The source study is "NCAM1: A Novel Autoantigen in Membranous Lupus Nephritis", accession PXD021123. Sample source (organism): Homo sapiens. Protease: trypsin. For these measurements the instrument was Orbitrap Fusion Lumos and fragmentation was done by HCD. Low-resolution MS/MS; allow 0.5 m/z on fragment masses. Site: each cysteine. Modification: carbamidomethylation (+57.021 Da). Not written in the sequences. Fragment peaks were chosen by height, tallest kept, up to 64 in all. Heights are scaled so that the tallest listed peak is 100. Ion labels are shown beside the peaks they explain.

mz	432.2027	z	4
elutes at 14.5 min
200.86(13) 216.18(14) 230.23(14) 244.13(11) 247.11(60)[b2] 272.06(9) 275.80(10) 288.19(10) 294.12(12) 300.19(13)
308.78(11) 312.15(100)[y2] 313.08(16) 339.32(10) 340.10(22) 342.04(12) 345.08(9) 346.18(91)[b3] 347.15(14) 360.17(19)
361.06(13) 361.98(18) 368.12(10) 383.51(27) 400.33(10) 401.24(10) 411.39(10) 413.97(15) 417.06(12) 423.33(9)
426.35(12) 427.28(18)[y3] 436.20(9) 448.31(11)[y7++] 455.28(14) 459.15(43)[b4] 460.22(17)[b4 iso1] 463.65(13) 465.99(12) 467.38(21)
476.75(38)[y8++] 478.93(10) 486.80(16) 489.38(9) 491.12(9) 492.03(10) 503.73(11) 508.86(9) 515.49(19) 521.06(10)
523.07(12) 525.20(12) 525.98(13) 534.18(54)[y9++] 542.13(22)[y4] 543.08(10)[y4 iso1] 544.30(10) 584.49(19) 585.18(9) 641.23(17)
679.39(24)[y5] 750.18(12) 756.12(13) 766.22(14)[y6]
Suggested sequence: VM(ox)VIVTDGESHDN(deam)HR
Match probability: 98%
Alternatives: none found
Chemical formula: C70H112N22O27S; Theoretical neutral mass: 1724.7788 Da; Share of listed intensity explained: 43%; Backbone bonds with an ion: 11 of 14; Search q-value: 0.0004; Taxon: Homo sapiens; Residues whose order the peaks leave open: V1-M2, V5-T6, H14-R15